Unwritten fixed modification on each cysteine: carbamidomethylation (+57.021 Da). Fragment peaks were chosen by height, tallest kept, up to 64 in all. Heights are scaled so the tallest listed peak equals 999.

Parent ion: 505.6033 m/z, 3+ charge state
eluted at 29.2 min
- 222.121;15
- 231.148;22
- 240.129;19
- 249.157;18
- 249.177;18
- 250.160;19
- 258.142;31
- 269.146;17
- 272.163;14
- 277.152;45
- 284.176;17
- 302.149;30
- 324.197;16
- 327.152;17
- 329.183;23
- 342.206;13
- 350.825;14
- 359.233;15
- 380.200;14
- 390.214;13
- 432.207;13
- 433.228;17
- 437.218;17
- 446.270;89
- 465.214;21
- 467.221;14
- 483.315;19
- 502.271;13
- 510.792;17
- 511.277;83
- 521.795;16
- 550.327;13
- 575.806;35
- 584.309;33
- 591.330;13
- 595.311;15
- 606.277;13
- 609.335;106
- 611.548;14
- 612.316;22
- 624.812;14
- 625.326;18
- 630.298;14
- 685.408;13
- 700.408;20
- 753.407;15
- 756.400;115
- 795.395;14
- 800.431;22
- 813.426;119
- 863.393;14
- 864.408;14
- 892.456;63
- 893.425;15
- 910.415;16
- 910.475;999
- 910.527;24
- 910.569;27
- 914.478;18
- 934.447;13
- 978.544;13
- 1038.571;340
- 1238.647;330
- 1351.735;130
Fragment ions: {"a2": 249.157, "internal EK": 258.142, "b2": 277.152, "internal PGF": 302.149, "internal AEK": 329.183, "y3": 359.233, "b7²⁺": 380.200, "y4": 446.270, "internal PGFY": 465.214, "y9-NH3²⁺": 511.277, "y10-NH3²⁺": 575.806, "y10²⁺": 584.309, "y5-H2O": 591.330, "y5": 609.335, "y6": 756.400, "y7": 813.426, "y8-H2O": 892.456, "y8": 910.475, "y9": 1038.571, "y11": 1238.647, "y12": 1351.735}
Best hit: YLAEKPGFYSAIR [secure]
Mods: none
Calculated mass: 1513.7929 Da
Error: -3.2 ppm
Intensity explained: 79%
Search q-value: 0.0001
Residues whose order the peaks leave open: A11-R13

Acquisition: Organism: Caulobacter vibrioides NA1000. Sample details: strain: NA1000; medium: PYE. Proteins were digested with trypsin. Acquisition was done on timsTOF Pro.